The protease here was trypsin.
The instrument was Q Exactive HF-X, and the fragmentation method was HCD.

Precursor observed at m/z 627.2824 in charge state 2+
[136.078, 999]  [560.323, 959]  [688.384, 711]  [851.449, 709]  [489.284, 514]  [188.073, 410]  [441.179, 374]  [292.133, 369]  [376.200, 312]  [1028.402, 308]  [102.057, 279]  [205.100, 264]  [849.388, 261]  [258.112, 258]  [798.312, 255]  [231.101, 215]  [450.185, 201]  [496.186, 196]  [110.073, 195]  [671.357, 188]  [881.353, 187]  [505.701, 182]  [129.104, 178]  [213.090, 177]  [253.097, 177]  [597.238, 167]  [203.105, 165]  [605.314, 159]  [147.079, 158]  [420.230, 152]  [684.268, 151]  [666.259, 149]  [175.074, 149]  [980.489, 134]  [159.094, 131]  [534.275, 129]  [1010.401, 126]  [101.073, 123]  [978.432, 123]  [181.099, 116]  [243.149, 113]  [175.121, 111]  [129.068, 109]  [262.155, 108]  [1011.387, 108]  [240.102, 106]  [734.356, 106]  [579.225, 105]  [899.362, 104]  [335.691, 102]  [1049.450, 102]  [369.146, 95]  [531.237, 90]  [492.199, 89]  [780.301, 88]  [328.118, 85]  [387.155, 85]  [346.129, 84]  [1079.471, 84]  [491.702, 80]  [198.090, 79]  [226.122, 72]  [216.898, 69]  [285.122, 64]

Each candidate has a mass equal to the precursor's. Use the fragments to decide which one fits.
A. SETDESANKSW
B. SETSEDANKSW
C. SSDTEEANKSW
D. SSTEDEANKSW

D; SSTEDEANKSW. Matched fragment ions of the b and y series: 6 for A, 7 for B, 9 for C and 11 for D.

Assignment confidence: highly likely
Annotation:
imm E: 102.06
a2: 147.08
imm W: 159.09
b2: 175.07
y1: 205.10
b3-H2O: 258.11
y2: 292.13
b4-H2O: 387.16
y3: 420.23
y9-H2O^2: 531.24
y4: 534.28
y5: 605.31
y6: 734.36
y7: 849.39
y8: 978.43
b10: 1049.45
y9: 1079.47